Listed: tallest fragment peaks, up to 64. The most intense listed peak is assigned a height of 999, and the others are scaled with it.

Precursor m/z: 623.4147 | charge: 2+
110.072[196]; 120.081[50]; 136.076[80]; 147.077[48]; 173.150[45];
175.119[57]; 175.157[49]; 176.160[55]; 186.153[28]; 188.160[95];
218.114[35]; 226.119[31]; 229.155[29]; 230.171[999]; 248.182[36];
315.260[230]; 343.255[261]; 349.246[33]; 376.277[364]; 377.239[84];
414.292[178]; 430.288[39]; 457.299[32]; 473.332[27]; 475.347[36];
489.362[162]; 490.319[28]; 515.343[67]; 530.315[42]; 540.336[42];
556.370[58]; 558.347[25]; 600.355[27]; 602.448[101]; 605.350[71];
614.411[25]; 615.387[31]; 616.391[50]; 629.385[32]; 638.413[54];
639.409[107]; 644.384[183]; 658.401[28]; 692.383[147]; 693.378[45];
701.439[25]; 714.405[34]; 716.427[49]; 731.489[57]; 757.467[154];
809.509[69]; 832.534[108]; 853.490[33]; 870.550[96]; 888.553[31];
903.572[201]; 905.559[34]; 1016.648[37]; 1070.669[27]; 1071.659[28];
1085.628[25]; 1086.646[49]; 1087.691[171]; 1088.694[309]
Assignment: (+229.16)-IATELLK(+229.16) (prob. 0.99)
Formula: C52[13C]8H106N10[15N]2O15
Theoretical neutral mass: 1244.8110 Da
Cleavages seen: 6 of 6
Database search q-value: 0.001
Source protein: Peroxidasin homolog (PXDN, Q92626)
Protein positions: 998-1004
Organism: Homo sapiens
Order taken from the database: none
What each peak is: 230.171 = tag ion | 315.260 = a1 | 343.255 = b1 | 376.277 = y1 | 414.292 = b2 | 489.362 = y2 | 515.343 = b3 | 602.448 = y3 | 614.411 = p-H2O^2 | 616.391 = a4 | 644.384 = b4 | 731.489 = y4 | 757.467 = b5 | 832.534 = y5 | 870.550 = b6 | 903.572 = y6

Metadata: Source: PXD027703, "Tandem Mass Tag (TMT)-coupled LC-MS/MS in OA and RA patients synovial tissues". The analysed material came from Homo sapiens. The sample: run type: fraction series; material: synovial tissue; mixed groups: rheumatoid arthritis pools and osteoarthritis pools; extract: high pH reversed-phase peptide fraction. Peptides were produced with trypsin as the protease. Instrument used: Q Exactive. Fragmentation used: HCD.